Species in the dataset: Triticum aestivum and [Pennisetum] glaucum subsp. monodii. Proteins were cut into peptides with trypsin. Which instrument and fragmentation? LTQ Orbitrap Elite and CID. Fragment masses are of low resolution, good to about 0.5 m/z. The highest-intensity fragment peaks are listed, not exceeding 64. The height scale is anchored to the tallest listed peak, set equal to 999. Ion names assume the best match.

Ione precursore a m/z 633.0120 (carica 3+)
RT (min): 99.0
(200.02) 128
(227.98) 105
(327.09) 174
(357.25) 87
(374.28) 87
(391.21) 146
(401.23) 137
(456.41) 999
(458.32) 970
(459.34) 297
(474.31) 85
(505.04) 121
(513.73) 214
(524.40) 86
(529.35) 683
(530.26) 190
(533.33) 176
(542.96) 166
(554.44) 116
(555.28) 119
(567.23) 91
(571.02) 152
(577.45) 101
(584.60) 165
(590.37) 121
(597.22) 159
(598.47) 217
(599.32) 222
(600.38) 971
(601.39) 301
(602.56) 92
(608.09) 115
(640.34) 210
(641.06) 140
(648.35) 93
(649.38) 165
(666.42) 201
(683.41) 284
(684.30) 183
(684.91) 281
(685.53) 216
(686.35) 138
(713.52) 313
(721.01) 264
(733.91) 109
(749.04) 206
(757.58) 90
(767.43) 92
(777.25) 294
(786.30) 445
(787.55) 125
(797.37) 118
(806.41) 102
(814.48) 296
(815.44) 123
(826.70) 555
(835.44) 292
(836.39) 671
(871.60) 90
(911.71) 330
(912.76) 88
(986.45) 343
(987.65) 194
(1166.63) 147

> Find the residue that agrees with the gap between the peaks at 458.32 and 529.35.
The peaks are 71.03 apart, matching alanine (A) with residue mass 71.04.

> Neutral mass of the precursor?
The m/z less the proton mass (1.00728), all multiplied by 3, is 1896.014 Da.

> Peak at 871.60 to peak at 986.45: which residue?
Observed difference: 114.85. Matching residue: aspartate (D). Residue mass: 115.03.

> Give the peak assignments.
357.25 is y7++, 401.23 is y3+, 456.41 is y9++, 458.32 is y4+, 459.34 is y4+ 13C, 513.73 is y10++, 529.35 is y5+, 530.26 is y5+ 13C, 533.33 is b11-H2O++ or y11-H2O++, 600.38 is y6+, 601.39 is y6+ 13C, 608.09 is y12++, 640.34 is b13-H2O++, 649.38 is b13++, 666.42 is b7-NH3+, 683.41 is b7+, 684.91 is b14++, 713.52 is y7+, 757.58 is y15++, 786.30 is y16++, 797.37 is b8-NH3+, 814.48 is b8+ or y8+, 826.70 is y17-H2O++, 835.44 is y17++, 871.60 is b9+, 911.71 is y9+, 912.76 is y9+ 13C, 986.45 is b10+, 987.65 is b10+ 13C

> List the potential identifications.
  NIVGEAVMGDPTLAAGLLR	very strong, 99%

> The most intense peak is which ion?
m/z 456.41 is assigned as y9++, that is, the last 9 residues (PTLAAGLLR), charge 2+.

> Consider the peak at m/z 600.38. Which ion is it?
m/z 600.38 is labelled y6+, which refers to the last 6 residues (AAGLLR), charge 1+.

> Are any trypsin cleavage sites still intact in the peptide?
No missed sites.

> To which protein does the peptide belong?
Peroxidase (CFC21_109610, A0A9R1ND05, Triticum aestivum), residues 46 to 64.